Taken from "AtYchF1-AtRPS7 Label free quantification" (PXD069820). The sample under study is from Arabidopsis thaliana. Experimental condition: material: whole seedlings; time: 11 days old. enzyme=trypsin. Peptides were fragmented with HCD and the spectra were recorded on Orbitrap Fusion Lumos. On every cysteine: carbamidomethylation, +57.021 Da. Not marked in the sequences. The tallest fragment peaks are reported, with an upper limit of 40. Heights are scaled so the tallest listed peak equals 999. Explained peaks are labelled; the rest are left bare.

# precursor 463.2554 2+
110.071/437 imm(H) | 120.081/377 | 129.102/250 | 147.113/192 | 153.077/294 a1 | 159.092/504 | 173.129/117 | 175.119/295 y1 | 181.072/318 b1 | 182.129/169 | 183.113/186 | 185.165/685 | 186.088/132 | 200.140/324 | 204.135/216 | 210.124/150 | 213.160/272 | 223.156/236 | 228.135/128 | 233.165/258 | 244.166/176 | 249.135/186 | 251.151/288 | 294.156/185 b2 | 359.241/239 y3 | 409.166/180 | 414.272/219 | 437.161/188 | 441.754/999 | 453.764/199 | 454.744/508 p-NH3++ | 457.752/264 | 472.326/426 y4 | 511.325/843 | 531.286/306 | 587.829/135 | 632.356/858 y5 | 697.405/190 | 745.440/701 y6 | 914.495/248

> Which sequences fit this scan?
(carb)-HLCLAIR [0.85]

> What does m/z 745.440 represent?
The peak at m/z 745.440 is y6: the last 6 residues (LCLAIR), charge 1+.

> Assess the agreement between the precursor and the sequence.
The error is -0.1 ppm, given a calculated m/z of 463.2555.